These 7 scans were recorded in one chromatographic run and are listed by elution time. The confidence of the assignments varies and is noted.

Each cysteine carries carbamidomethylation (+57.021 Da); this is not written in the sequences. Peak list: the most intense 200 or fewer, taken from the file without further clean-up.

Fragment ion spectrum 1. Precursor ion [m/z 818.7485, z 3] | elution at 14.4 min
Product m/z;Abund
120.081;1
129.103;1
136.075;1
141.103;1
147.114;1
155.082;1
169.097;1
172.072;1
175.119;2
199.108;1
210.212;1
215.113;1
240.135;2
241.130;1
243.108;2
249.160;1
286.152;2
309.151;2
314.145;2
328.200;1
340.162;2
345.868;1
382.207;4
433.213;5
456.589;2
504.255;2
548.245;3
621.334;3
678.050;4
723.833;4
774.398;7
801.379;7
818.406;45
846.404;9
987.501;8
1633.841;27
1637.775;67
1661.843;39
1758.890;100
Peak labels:
  175.12 y1+
  433.21 y4+
  548.25 y5+
  846.40 y9+
  1661.84 y18+
  1758.89 y19+
  172.07 b3+
  243.11 b4+
  314.15 b5+
  774.40 b11-H2O+
  215.11 a4+
  286.15 a5+
  141.10 internal-AP-CO
  169.10 internal-AP
  240.14 internal-AAP
  382.21 internal-PAAAA
Call: GGGAAPAAAAPPPAHSGAVVGVAADGSNR as its M+1 isotope (90%)

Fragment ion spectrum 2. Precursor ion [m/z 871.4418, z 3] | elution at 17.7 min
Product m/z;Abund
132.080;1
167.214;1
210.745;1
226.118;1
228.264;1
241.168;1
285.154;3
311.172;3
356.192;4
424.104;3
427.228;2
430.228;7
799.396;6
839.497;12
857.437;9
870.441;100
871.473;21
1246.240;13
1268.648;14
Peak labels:
  430.23 y4+
  839.50 y8+
  857.44 y18++
  285.15 b4+
  356.19 b5+
  427.23 b6+
  226.12 internal-GAP
Call: AAAAAAAGGSAGAPSATGTSAAMPALKPGEK as its M+1 isotope (60%); or anything else (40%)

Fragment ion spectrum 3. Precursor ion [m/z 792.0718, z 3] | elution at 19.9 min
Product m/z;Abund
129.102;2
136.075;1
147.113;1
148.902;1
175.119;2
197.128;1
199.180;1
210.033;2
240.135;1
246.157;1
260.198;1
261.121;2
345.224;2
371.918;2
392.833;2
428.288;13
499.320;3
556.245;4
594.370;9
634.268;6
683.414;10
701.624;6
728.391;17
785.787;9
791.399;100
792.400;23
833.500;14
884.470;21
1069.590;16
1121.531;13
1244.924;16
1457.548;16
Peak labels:
  147.11 y1+
  260.20 y2+
  428.29 y4+
  499.32 y5+
  728.39 y7+
  884.47 y9+
  1069.59 b10+
  129.10 y1-H2O+
  594.37 b5-H2O+
  199.18 a2+
  240.14 internal-APA
Call: LLKEQGEVTAM[+15.9949]TGDGVNDAPALK as its M+1 isotope (90%)

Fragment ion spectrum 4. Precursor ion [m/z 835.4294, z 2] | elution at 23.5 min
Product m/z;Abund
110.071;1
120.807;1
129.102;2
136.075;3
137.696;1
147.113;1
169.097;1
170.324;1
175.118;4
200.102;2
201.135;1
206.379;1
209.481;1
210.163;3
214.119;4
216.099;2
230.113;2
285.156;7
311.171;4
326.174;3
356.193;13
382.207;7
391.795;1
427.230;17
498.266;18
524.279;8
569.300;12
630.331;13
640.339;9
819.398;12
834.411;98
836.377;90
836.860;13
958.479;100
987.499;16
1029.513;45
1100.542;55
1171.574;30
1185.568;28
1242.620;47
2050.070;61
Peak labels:
  175.12 y1+
  958.48 y9+
  1029.51 y10+
  1100.54 y11+
  1171.57 y12+
  1242.62 y13+
  214.12 b3+
  285.16 b4+
  356.19 b5+
  427.23 b6+
  498.27 b7+
  569.30 b8+
  640.34 b9+
  169.10 internal-AP
  311.17 internal-AAAP
Call: AAAAAAAAAAPASPWASSR as its M+1 isotope (99%)

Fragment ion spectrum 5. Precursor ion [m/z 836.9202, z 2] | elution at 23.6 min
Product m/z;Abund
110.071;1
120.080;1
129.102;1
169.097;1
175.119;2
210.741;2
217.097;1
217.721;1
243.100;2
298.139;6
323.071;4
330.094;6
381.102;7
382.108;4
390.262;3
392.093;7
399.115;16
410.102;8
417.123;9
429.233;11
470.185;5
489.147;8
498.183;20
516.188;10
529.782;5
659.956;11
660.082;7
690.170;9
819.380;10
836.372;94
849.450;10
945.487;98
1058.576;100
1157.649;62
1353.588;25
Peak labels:
  945.49 y8+
  1058.58 y9+
  529.78 y9++
  1157.65 y10+
  330.09 b3+
  417.12 b4+
  516.19 b5+
  129.10 y1-H2O+
  399.12 b4-H2O+
  498.18 b5-H2O+
Call: [+27.9949]-EGDSVVIGQCRPLSK (35%); or anything else (65%)

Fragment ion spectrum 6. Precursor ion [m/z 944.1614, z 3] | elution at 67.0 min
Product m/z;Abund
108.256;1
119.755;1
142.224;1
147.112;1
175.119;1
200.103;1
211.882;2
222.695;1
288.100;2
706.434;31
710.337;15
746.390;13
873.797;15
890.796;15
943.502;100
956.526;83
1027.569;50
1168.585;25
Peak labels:
  175.12 y1+
  746.39 y7+
  956.53 y9+
  1027.57 y10+
  200.10 b2+
  710.34 b8+
Call: AQAEAPAAPAADTPGGAALAVAPLGPQFAAR as its M+2 isotope (60%); or anything else (40%)

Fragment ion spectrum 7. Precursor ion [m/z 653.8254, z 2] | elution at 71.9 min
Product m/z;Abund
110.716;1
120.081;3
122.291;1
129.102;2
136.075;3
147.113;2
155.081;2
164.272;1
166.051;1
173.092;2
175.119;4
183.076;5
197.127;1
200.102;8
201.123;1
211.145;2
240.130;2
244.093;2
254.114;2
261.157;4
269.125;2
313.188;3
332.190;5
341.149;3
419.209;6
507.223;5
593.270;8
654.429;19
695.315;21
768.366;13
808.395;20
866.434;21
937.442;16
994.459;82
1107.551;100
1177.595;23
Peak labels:
  175.12 y1+
  419.21 y3+
  695.32 y5+
  808.40 y6+
  937.44 y7+
  994.46 y8+
  1107.55 y9+
  200.10 b2+
  313.19 b3+
  183.08 b2-NH3+
  120.08 imm(F)
Call: AQLGEIFEFD[-18.0106]R (85%); or anything else (15%)

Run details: Biological source: Chlamydomonas reinhardtii. The study examines how UV-B exposure changes the proteome of the green alga Chlamydomonas reinhardtii, with attention to photoprotection and light-harvesting complex proteins. Cells were exposed to UV-B or kept under a UV-B-blocking filter, both under dim white light, for 16 h, in three biological replicates each. Experimental condition: material: cells, membrane-enriched pellet; treatment: control (UV-B blocked); time: 16 h; medium: High Salt Medium. Protease for the digest: trypsin. Recorded on Q Exactive HF.